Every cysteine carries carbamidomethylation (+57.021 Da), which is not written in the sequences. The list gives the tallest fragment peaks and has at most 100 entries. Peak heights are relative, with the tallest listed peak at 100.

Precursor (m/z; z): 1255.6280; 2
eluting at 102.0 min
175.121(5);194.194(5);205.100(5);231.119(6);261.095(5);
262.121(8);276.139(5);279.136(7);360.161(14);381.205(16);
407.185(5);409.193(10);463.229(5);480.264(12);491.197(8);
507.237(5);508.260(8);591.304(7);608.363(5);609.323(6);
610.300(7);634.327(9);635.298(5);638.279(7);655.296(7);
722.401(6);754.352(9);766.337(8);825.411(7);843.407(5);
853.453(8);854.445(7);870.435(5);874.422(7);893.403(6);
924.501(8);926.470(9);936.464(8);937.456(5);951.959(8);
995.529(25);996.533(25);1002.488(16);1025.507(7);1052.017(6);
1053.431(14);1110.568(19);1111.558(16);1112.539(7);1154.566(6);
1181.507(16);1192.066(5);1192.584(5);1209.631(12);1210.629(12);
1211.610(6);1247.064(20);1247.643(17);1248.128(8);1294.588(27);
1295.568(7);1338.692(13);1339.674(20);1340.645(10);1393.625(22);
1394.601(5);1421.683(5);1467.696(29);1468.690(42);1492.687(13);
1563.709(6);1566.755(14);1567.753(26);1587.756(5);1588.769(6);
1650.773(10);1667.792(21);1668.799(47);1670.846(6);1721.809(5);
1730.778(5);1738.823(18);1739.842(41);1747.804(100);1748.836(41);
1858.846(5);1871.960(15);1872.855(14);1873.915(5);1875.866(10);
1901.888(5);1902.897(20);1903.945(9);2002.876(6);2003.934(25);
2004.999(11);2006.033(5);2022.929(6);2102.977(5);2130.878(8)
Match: GFGFVTYATVEEVDAAMNARPHK
Chance of being right: 0.99
Alternatives: -
Modifications: none
Error: +14.1 ppm
Bonds covered: 17 of 22
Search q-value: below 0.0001
Order not fixed by the main ion series: G1-F2, A19-K23
Fragment annotation: 205.10 (b2) | 262.12 (b3) | 409.19 (b4) | 480.26 (a5) | 508.26 (b5) | 591.30 (b6-H2O) | 608.36 (y5) | 722.40 (y6) | 754.35 (b7-H2O) | 825.41 (y15-H2O++) | 843.41 (b8) | 853.45 (y7) | 924.50 (y8) | 995.53 (y9) | 996.53 (y9 M+1) | 1025.51 (b10-H2O) | 1110.57 (y10) | 1154.57 (b11-H2O) | 1192.58 (y11-NH3) | 1209.63 (y11) | 1210.63 (y11 M+1) | 1338.69 (y12) | 1467.70 (y13) | 1468.69 (y13 M+1) | 1566.76 (y14) | 1567.75 (y14 M+1) | 1650.77 (y15-NH3) | 1667.79 (y15) | 1721.81 (y16-NH3) | 1738.82 (y16) | 1901.89 (y17) | 1902.90 (b18)

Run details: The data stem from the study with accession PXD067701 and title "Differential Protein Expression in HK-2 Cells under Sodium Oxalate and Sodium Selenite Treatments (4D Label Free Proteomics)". This one is from Homo sapiens. Conditions of this sample: strain: HK-2; material: cells. The digest was prepared with trypsin. The peptide ions were fragmented by HCD; the mass spectrometer was Q Exactive.